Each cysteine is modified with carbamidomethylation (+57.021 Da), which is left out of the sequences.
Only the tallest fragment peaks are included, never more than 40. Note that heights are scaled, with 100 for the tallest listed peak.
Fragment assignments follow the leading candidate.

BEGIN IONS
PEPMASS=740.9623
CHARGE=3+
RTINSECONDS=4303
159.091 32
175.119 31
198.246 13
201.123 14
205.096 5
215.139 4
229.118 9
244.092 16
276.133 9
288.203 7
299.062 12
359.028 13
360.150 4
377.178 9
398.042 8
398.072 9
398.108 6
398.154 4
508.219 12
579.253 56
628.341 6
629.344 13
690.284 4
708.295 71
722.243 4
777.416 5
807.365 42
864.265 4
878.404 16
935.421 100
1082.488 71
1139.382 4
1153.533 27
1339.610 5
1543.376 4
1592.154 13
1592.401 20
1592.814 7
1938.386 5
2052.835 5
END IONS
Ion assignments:
175.119  y1
377.178  y3
508.219  y4
579.253  y5
708.295  y6
807.365  y7
878.404  y8
935.421  y9
1082.488  y10
1153.533  y11
1339.610  y12
244.092  b2
722.243  b7
1139.382  b10
360.150  y3-NH3
690.284  y6-H2O
864.265  b8-H2O
201.123  internal VE-CO
205.096  internal FG
229.118  internal VE
276.133  internal AFG
159.091  immonium W
Proposed peptide: DQSSCGSCWAFGAVEAMSDR (99%)
Modified residues: only the fixed ones; Formula: C89H133N27O34S3; Calculated monoisotopic mass: 2219.8670 Da; Precursor error: -0.9 ppm; Matched intensity: 78%; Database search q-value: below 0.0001; Protein match: Cathepsin B-like cysteine proteinase (cb2, Q95PM1); Location: 115-134; Organism: Schistosoma mansoni; Measured neutral mass: 2219.865 Da

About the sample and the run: The sample was sourced from Schistosoma mansoni. The sample: material: esophageal fragment of adult worm; time: adult, 45 days after mouse infection. Protein digestion was performed with trypsin. Which instrument? Q Exactive HF.